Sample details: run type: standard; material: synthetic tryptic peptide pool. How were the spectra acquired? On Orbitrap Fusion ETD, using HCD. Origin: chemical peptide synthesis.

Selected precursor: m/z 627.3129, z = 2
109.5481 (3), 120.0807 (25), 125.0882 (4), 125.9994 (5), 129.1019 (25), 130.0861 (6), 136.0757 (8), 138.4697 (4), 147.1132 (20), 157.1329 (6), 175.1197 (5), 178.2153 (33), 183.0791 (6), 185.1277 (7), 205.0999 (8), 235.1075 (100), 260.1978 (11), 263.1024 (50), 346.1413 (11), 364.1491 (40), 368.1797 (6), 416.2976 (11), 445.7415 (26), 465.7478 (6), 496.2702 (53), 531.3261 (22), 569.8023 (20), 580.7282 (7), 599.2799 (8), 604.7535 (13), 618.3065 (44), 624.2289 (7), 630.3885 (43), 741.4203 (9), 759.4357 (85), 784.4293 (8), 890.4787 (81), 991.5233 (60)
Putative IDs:
1. DFTMEVDRLK (99%)
Mods: none; Formula: C54H88N14O18S; Precursor mass error: -0.7 ppm; Observed mass: 1252.611 Da; Residues whose order the peaks leave open: none
Assignments:
120.0807 immonium F
129.1019 y1-H2O
130.0861 y1-NH3
147.1132 y1
235.1075 a2
260.1978 y2
263.1024 b2
346.1413 b3-H2O
364.1491 b3
416.2976 y3
445.7415 y7 2+
496.2702 y8 2+
531.3261 y4
569.8023 y9 2+
618.3065 precursor-H2O 2+
624.2289 b5
630.3885 y5
741.4203 y6-H2O
759.4357 y6
890.4787 y7
991.5233 y8